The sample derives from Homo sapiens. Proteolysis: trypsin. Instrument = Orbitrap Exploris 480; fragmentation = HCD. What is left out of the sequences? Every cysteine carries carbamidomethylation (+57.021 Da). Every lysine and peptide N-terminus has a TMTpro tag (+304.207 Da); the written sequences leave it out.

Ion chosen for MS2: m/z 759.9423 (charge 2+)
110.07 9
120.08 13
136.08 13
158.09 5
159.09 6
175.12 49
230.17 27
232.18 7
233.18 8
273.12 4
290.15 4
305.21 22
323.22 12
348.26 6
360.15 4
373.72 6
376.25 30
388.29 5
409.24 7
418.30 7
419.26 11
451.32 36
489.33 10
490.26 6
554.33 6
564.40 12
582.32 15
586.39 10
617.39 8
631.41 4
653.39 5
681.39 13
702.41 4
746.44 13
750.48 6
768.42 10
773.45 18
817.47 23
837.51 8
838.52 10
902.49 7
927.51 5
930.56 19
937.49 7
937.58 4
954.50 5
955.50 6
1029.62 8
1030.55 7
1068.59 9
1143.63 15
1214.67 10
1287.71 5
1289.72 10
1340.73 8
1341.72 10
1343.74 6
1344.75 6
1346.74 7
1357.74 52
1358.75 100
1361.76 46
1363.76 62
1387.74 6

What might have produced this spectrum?
ALQEALVLSDR
Probability correct: 0.99

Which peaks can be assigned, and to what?
175.12: y(1) +R; 290.15: y(2) +D; 490.26: y(4) +LS; 702.41: y(6) +LV; 773.45: y(7) +A; 902.49: y(8) +E; 1030.55: y(9) +Q; 1143.63: y(10) +L; 376.25: b(1) +A; 489.33: b(2) +L; 617.39: b(3) +Q; 746.44: b(4) +E; 817.47: b(5) +A; 930.56: b(6) +L; 1029.62: b(7) +V; 158.09: y(1)-NH3; 273.12: y(2)-NH3; 360.15: y(3)-NH3; 348.26: a(1); 305.21: whole tag